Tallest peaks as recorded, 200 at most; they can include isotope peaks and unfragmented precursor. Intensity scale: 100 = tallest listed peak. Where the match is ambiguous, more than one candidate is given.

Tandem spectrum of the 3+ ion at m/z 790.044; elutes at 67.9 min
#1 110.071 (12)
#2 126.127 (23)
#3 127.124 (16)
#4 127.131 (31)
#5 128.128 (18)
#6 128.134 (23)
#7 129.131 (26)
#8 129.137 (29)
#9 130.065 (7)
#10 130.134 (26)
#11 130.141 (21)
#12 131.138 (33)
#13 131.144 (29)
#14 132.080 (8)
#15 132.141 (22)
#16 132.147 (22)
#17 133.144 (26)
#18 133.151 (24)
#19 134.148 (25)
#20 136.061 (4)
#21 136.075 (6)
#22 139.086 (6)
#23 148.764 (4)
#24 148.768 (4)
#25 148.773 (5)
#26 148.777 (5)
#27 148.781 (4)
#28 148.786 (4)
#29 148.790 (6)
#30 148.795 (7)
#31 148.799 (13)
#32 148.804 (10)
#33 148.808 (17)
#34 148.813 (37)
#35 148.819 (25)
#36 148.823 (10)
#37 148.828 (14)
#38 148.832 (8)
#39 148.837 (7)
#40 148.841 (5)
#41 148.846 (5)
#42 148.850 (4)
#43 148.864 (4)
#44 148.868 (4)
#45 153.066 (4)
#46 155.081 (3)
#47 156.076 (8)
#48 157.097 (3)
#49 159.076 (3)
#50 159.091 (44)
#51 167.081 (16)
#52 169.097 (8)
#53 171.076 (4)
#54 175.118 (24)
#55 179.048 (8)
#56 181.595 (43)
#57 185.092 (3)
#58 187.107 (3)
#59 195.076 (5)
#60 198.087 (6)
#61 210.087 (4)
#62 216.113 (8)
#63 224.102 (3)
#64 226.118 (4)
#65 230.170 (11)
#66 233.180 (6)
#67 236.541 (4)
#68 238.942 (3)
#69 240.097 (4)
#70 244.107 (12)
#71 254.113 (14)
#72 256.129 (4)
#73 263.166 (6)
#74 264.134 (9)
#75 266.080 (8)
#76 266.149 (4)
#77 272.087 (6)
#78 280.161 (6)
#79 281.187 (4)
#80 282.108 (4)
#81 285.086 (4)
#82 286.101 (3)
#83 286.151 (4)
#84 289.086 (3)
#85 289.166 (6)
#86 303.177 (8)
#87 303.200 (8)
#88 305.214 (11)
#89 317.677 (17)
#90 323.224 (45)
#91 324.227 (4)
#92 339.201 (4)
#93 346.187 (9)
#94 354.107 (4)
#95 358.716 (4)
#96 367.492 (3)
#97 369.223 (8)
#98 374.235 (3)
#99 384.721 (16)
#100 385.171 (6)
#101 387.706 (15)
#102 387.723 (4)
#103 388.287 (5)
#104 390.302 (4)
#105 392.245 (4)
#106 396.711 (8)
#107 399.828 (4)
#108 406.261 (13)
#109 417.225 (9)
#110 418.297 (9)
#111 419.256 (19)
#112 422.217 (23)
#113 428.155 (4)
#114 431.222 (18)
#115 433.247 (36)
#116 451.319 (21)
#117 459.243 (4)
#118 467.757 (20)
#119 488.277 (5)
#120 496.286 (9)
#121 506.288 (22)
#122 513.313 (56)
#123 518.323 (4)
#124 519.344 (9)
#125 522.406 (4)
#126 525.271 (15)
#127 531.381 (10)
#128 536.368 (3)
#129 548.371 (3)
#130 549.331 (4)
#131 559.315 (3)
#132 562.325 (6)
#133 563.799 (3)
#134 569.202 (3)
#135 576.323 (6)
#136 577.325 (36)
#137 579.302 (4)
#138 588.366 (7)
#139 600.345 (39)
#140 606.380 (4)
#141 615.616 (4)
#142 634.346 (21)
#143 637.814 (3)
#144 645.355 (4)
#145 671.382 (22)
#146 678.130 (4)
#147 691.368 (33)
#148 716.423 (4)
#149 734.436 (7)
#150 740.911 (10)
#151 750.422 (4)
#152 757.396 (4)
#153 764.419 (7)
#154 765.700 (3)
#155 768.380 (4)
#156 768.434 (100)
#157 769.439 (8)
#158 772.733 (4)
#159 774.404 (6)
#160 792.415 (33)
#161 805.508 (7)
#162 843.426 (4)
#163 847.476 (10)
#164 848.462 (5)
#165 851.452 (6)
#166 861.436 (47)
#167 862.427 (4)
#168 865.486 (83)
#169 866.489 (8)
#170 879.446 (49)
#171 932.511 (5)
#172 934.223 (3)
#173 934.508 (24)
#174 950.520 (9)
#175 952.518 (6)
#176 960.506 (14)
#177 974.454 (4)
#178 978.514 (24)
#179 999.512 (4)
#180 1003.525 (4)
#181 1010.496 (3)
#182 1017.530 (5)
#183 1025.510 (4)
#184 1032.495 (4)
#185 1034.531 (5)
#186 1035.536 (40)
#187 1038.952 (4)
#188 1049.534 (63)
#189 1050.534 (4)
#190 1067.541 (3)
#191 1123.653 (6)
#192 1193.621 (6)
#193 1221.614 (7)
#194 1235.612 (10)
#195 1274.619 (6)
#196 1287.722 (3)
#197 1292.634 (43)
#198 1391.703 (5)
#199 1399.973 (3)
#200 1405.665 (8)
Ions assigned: {"175.118": "y1 +R", "303.177": "y2 +Q", "513.313": "y4 +PL", "600.345": "y5 +S", "671.382": "y6 +A", "768.434": "y7 +P", "384.721": "y7 2+", "865.486": "y8 +P", "433.247": "y8 2+", "419.256": "b1 +(+304.21)-N", "506.288": "b2 +S", "577.325": "b3 +A", "634.346": "b4 +G", "691.368": "b5 +G", "792.415": "b6 +T", "879.446": "b7 +S", "978.514": "b8 +V", "1035.536": "b9 +G", "1221.614": "b10 +W", "286.151": "y2-NH3", "496.286": "y4-NH3", "750.422": "y7-H2O", "847.476": "y8-H2O", "848.462": "y8-NH3", "934.508": "y9-H3PO4", "467.757": "y9-H3PO4 2+", "1049.534": "y10-H3PO4", "525.271": "y10-H3PO4 2+", "1235.612": "y11-H3PO4", "1292.634": "y12-H3PO4", "1391.703": "y13-H3PO4", "488.277": "b2-H2O", "559.315": "b3-H2O", "774.404": "b6-H2O", "861.436": "b7-H2O", "862.427": "b7-NH3", "960.506": "b8-H2O", "1017.530": "b9-H2O", "1405.665": "b12-H3PO4", "549.331": "a3", "764.419": "a6", "851.452": "a7", "950.520": "a8", "1193.621": "a10", "157.097": "VG internal", "159.076": "SA internal", "167.081": "SP-H2O internal", "169.097": "PA internal", "185.092": "SP internal", "187.107": "SV internal", "216.113": "GW-CO internal", "244.107": "GW internal", "256.129": "PAS internal", "266.149": "PPA internal", "339.201": "PLQ internal", "159.091": "immonium W", "305.214": "cleaved tag", "126.127": "reporter ion", "127.124": "reporter ion", "127.131": "reporter ion", "128.128": "reporter ion", "128.134": "reporter ion", "129.131": "reporter ion", "129.137": "reporter ion", "130.134": "reporter ion", "130.141": "reporter ion", "131.138": "reporter ion", "131.144": "reporter ion", "132.141": "reporter ion", "132.147": "reporter ion", "133.144": "reporter ion", "133.151": "reporter ion", "134.148": "reporter ion", "769.439": "y7 isotope", "866.489": "y8 isotope", "1050.534": "y10-H3PO4 isotope"}
Candidates, best first:
* (+304.21)-NSAGGTSVGWDS(+79.97)PPASPLQR: 99%
PTMs: a TMTpro tag on the N-terminus and phosphorylation on S12
Calculated mass: 2367.1181 Da
Share of listed intensity explained: 63%
Backbone bonds with an ion: 17 of 19
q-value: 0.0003
Source protein: Alpha-1-syntrophin (Snta1, Q61234)
Protein positions: 172-191
Species: Mus musculus
Precursor neutral mass: 2367.110 Da

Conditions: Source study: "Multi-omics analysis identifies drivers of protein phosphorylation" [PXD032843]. Origin (species): Mus musculus. Sample details: strain: Collaborative Cross strains (mixed in multiplex); material: heart; treatment: fasted 6 hours; extract: Fe-NTA phosphopeptide enrichment; multiplexed samples: male and female mice of 58 Collaborative Cross strains plus pooled reference. Cleaved with trypsin. Fragmented by HCD.